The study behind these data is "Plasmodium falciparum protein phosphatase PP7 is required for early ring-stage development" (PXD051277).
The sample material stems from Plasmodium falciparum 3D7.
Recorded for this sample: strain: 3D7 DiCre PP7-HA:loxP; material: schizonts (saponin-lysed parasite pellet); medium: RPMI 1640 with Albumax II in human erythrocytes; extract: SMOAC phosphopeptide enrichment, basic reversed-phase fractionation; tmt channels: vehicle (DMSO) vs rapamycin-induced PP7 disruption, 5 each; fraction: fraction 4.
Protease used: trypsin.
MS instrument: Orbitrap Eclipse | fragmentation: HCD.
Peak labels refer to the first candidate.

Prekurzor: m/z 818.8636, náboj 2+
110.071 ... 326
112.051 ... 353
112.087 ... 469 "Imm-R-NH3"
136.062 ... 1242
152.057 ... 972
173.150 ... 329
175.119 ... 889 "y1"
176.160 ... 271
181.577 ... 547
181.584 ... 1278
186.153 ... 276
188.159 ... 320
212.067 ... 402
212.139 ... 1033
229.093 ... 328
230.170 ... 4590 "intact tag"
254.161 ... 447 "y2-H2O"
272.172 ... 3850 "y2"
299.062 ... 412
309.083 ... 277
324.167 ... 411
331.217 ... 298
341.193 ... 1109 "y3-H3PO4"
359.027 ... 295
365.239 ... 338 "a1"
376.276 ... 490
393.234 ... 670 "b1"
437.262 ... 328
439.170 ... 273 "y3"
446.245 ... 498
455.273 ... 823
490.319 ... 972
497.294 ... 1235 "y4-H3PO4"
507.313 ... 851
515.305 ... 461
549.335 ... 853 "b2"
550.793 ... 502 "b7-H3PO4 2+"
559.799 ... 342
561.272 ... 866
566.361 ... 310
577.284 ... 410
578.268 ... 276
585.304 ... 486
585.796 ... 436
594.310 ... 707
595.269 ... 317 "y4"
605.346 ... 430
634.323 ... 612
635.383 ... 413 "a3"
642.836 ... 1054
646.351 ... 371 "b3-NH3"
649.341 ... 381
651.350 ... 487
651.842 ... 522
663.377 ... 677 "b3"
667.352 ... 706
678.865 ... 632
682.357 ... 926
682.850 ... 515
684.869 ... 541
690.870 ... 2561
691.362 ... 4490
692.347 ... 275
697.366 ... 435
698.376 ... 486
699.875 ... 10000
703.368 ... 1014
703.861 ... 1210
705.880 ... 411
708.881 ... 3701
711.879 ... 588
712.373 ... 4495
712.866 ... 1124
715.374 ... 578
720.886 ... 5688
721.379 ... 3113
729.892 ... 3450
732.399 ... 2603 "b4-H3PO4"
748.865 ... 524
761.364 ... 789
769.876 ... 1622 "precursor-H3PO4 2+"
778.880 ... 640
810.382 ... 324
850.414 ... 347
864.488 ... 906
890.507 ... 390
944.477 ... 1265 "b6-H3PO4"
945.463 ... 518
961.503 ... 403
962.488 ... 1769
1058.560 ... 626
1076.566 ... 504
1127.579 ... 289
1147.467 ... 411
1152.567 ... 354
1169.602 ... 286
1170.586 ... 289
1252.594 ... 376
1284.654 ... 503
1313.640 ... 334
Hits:
1. [TMT6plex]-YRNS[Phospho]PDRS[Phospho]PR (99%)
Modifications: a TMT 6/10/11-plex tag on the N-terminus, phosphorylation on S4 and phosphorylation on S8
Monoisotopic mass: 1635.7123 Da
Mass error: +0.2 ppm
Intensity explained: 22%
Bonds covered: 7 of 9
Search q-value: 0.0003
Observed mass: 1635.713 Da
Residues whose order the peaks leave open: S4-D6